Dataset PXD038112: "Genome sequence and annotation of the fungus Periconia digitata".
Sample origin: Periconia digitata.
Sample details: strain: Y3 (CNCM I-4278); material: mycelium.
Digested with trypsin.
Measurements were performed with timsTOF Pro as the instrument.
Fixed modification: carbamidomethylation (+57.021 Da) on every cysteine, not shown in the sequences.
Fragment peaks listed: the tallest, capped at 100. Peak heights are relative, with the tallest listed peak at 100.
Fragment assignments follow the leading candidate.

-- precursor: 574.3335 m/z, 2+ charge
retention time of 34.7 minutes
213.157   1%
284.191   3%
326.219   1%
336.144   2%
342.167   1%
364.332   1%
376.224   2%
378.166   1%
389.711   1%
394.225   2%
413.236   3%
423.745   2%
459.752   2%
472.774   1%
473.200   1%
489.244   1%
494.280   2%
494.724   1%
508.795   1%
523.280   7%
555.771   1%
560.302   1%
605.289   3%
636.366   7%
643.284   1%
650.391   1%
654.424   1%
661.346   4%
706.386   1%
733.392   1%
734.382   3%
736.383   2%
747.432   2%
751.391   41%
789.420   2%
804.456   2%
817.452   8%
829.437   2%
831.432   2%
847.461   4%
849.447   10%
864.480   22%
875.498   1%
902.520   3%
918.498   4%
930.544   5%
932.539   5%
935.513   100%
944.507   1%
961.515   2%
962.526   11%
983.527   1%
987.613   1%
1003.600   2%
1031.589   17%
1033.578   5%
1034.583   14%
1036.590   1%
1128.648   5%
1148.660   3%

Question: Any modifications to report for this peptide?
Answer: No, nothing to report.

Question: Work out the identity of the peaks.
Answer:
| m/z | ion |
|---|---|
| 213.16 | b2 |
| 284.19 | b3 |
| 376.22 | y3 |
| 413.24 | internal-AIDI |
| 423.75 | y7-18^2 |
| 459.75 | y8-17^2 |
| 508.80 | y9-18^2 |
| 523.28 | y4 |
| 636.37 | y5 |
| 733.39 | y6-18 |
| 734.38 | y6-17 |
| 751.39 | y6 |
| 847.46 | y7-17 |
| 864.48 | y7 |
| 918.50 | y8-17 |
| 935.51 | y8 |
| 1034.58 | y9 |

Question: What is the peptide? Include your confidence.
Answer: LVAIDIFTQK 0.99

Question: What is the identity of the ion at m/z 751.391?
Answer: Ion: y6. m/z: 751.391. Corresponds to the last 6 residues (DIFTQK), charge 1+.